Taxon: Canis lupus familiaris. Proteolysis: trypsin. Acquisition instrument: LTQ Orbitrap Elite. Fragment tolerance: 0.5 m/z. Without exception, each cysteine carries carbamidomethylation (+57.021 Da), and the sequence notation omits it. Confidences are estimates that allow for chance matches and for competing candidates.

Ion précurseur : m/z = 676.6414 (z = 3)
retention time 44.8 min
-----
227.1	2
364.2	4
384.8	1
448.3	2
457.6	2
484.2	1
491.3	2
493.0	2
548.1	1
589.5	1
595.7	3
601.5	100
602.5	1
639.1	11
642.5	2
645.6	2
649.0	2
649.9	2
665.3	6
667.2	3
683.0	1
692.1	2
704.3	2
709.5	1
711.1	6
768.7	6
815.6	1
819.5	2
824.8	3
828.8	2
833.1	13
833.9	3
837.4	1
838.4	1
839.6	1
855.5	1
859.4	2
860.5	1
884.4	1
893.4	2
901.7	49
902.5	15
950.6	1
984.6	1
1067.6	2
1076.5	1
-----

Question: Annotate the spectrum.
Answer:
- 493.0: y7^2
- 711.1: y11^2
- 768.7: y12^2
- 833.1: y13^2
- 901.7: y14^2
- 639.1: y15^3
- 364.2: b3
- 665.3: b6

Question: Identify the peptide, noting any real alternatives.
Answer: IIHEDGYSEEECKQYK (prob. 99%)

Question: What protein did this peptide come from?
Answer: G protein subunit alpha i3 (GNAI3, A0A8C0RJE5), residues 55 to 70.